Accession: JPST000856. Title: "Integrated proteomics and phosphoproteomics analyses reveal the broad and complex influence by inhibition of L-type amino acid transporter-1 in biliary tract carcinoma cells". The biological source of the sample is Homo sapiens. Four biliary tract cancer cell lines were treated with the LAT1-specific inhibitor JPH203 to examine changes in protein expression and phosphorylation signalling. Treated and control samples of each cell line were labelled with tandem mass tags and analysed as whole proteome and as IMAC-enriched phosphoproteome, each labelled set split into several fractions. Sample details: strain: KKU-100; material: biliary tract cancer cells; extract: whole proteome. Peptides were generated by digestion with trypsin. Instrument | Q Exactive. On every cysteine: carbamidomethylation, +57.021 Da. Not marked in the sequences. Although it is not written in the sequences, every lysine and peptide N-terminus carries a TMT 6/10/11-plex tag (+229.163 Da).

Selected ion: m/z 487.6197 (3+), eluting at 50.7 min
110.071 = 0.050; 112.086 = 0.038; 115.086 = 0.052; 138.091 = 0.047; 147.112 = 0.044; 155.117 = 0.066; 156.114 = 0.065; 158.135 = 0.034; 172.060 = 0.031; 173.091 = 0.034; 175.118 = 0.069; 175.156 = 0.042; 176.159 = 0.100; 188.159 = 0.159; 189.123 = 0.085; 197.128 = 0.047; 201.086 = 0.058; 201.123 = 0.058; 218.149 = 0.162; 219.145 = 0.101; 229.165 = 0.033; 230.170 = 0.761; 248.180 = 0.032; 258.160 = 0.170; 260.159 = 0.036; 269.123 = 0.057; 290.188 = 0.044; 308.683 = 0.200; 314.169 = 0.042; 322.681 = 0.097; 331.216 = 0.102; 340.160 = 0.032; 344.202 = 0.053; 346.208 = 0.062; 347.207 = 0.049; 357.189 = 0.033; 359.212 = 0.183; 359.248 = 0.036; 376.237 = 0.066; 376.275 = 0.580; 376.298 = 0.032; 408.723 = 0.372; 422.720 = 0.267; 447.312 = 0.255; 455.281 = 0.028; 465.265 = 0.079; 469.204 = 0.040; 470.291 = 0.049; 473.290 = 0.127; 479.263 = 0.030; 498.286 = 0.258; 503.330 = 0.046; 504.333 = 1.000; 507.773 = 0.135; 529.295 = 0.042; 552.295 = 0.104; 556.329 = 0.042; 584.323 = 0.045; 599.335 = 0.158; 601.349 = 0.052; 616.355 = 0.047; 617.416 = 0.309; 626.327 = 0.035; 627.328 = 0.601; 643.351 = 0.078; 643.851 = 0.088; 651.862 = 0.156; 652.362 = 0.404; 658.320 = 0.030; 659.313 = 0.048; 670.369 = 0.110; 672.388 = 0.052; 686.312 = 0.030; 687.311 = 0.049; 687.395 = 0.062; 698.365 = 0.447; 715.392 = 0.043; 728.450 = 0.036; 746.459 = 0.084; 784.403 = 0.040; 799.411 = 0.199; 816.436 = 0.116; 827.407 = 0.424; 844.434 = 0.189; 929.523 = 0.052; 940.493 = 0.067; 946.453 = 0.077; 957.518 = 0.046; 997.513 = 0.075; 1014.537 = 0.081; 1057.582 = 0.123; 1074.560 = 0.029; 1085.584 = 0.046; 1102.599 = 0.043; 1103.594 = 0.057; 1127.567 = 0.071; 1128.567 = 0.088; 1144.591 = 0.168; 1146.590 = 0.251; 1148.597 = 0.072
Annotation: y3 = 504.333; intact tag = 230.170; b3-NH3 = 627.328; y1 = 376.275; b4-NH3 = 698.365; b5-NH3 = 827.407; y4 = 617.416; b5(2+) = 422.720; b2-NH3 = 498.286; y2 = 447.312; b5 = 844.434; b1 = 359.212; b2(2+) = 258.160; b7(2+) = 507.773; a8 = 1057.582; a5 = 816.436; a1 = 331.216; b3(2+) = 322.681; y5 = 746.459; b7 = 1014.537; b7-NH3 = 997.513; b6-NH3 = 940.493; a4 = 687.395; int(EA) = 201.086; a6 = 929.523; a3 = 616.355; b8 = 1085.584; b6 = 957.518; b4 = 715.392; b3-NH3(2+) = 314.169; imm. R-NH3 = 112.086; y1-NH3 = 359.248; y5-H2O = 728.450; int(EA-CO) = 173.091; int(REA) = 357.189; b6(2+) = 479.263
Match: EREAELGAK - 0.99
Matched intensity: 57% | Bonds covered: 8 of 8 | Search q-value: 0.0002 | Protein match: Polyadenylate-binding protein 4 (PABPC4, Q13310)